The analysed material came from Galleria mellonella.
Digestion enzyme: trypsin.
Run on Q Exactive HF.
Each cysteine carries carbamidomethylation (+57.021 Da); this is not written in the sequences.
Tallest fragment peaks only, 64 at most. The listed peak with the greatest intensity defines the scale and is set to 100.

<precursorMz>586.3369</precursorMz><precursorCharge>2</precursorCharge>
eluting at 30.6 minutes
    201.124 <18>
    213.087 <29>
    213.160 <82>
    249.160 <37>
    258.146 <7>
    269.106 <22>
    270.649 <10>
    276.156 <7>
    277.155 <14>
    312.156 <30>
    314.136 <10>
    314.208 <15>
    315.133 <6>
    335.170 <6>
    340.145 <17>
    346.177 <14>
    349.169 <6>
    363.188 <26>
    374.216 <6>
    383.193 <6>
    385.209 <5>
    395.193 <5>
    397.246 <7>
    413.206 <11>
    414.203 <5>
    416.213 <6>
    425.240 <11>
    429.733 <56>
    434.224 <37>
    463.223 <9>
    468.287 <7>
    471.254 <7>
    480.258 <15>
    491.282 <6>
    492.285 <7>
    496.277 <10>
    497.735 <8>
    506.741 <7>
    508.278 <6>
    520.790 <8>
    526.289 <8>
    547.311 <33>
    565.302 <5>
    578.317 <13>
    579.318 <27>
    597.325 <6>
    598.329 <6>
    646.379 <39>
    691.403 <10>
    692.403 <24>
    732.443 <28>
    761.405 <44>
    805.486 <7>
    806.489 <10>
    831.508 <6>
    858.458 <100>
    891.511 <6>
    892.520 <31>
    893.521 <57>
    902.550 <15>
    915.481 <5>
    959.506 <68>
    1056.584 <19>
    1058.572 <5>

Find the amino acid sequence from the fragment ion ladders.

A precursor at m/z 586.3369 with charge 2+ means a neutral mass of 1170.659 Da.

Starting from water plus a proton (19.018), the y series reads from the C-terminus:
y2 276.156: +257.138 = a gap, perhaps E + K, or R + T
y3 363.188: +87.032 = S
y4 434.224: +71.036 = A
y5 547.311: +113.087 = L/I
y6 646.379: +99.068 = V
y7 761.405: +115.026 = D
y8 858.458: +97.053 = P
y9 959.506: +101.048 = T
y10 1058.572: +99.066 = V
How far from the last y ion to MH+? 113.09 = L/I

b series | from N-terminus | start H+ (1.007):
b2 213.160: +212.153 = a gap, perhaps L/I + V
b3 314.208: +101.048 = T
b5 526.289: +212.081 = a gap, perhaps D + P

So far the sequence reads LVTPDVLAS<257.138>, with masses in place of the unread parts. Leu and Ile weigh the same, so both are written L.

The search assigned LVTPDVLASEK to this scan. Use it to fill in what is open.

257.138 = EK (calculated 257.138)
Total: 1170.650 Da calculated, 1170.659 Da from the precursor.

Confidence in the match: 99%
Assigned peaks: 201.124 [internal VT], 213.087 [internal PD], 213.160 [b2], 258.146 [y2-H2O], 276.156 [y2], 312.156 [internal PDV], 314.136 [internal TPD], 314.208 [b3], 363.188 [y3], 413.206 [internal VTPD], 416.213 [y4-H2O], 425.240 [internal PDVL], 429.733 [y8^2+], 434.224 [y4], 471.254 [y9-H2O^2+], 480.258 [y9^2+], 496.277 [internal PDVLA], 508.278 [b5-H2O], 520.790 [y10-H2O^2+], 526.289 [b5], 547.311 [y5], 646.379 [y6], 761.405 [y7], 858.458 [y8], 959.506 [y9], 1058.572 [y10]